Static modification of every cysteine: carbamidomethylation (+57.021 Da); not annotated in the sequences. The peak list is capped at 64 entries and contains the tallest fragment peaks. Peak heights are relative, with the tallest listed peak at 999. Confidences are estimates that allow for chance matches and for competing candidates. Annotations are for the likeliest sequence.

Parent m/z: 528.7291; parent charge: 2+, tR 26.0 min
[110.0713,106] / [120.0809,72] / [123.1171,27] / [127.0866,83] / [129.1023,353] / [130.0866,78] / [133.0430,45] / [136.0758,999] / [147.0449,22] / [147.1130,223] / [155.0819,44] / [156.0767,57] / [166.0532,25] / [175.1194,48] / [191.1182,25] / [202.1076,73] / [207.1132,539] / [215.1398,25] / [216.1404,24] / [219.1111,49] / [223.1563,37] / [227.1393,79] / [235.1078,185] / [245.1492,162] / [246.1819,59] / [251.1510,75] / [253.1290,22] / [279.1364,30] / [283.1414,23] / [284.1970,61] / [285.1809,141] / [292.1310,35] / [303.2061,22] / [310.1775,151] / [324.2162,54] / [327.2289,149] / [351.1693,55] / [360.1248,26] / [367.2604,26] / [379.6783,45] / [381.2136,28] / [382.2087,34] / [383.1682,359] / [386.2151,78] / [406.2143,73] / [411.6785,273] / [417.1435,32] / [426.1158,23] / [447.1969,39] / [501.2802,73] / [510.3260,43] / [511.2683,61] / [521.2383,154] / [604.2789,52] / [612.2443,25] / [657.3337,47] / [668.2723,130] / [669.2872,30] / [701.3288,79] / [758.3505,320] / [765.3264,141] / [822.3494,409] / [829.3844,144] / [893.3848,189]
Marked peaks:
147.1130  y1 +K
246.1819  y2 +V
406.2143  y3 +C
521.2383  y4 +D
668.2723  y5 +M(ox)
765.3264  y6 +P
383.1682  y6^2+
822.3494  y7 +G
411.6785  y7^2+
893.3848  y8 +A
447.1969  y8^2+
235.1078  b2 +YA
292.1310  b3 +G
129.1023  y1-18
130.0866  y1-17
604.2789  y5-64
701.3288  y6-64
351.1693  y6-64^2+
758.3505  y7-64
379.6783  y7-64^2+
829.3844  y8-64
207.1132  a2
127.0866  GP-28 internal
155.0819  GP internal
360.1248  PM(ox)D internal
417.1435  GPM(ox)D internal
133.0430  imm C(cam)
136.0758  imm Y
Ranked matches:
1. YAGPM(ox)DCVK 99%
Calculated mass: 1055.4416 Da
Mass error: +1.9 ppm
Matched intensity: 72%
Cleavages seen: 8 of 8
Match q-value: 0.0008
Measured neutral mass: 1055.444 Da
Order taken from the database: none

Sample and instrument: The sample under study is from Danio rerio. Sample conditions: material: gut; genotype: wild type. For digestion, trypsin was used. Tandem mass spectra were obtained on Orbitrap Exploris 480 by means of HCD fragmentation.